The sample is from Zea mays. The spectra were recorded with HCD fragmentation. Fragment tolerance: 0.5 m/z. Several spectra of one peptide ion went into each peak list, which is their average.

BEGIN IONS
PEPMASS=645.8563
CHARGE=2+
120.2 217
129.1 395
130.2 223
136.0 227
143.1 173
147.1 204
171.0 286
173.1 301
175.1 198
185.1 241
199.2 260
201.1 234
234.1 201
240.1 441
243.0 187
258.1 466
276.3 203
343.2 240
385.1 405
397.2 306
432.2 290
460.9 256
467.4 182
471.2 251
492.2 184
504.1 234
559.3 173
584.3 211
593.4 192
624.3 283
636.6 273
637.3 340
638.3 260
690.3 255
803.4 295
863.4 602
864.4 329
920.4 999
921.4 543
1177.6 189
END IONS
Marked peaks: y1-H2O 129.1, imm Y 136.0, a2 143.1, y1 147.1, b2 171.0, y2 234.1, b3-H2O 240.1, b3 258.1, a4 343.2, y3 397.2, y7^2 432.2, y8^2 460.9, p-H2O^2 636.6, y5 638.3, y7 863.4, y7 13C 864.4, y8 920.4, y8 13C 921.4, y11 1177.6
Leading candidate: LGSIGPQLQYSK (0.99)
Modified residues: none; Bond coverage: 9 of 11; Residues whose order the peaks leave open: P6-Q7, L8-Q9